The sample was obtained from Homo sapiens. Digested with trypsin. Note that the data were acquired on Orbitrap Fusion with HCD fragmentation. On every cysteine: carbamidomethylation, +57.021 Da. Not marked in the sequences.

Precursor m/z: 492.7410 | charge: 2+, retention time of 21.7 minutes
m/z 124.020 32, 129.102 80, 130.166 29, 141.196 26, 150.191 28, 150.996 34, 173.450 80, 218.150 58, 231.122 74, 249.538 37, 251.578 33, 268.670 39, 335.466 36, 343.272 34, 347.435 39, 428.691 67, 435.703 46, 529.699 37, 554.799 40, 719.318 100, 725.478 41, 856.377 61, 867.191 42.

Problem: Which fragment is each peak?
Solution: y1-18 129.102, y2 218.150, y4(2+) 231.122, y7(2+) 428.691, y6 719.318, y7 856.377

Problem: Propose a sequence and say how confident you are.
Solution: KHEENEAK - high